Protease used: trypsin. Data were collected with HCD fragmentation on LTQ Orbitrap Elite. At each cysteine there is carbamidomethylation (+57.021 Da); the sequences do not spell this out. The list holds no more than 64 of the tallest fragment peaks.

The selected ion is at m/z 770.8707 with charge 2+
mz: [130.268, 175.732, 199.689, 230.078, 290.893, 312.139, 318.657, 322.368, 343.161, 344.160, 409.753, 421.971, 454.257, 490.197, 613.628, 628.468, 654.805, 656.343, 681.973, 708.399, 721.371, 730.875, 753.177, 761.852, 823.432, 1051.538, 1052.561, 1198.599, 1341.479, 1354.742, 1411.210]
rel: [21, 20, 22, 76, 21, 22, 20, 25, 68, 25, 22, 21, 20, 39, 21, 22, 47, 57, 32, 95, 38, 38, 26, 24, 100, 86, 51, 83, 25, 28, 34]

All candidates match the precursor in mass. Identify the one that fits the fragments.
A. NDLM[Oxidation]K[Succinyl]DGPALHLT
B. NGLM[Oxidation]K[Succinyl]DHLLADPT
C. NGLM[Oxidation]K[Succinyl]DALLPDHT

A, namely NDLM[Oxidation]K[Succinyl]DGPALHLT. Count the b and y ions that match: 9 for A, 0 for B and 0 for C.

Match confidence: 90%
Ions assigned: 230.078 (b2+), 343.161 (b3+), 490.197 (b4+), 654.805 (b11++), 656.343 (y11++), 708.399 (y7+), 761.852 (parent-H2O++), 823.432 (y8+), 1051.538 (y9+), 1198.599 (y10+)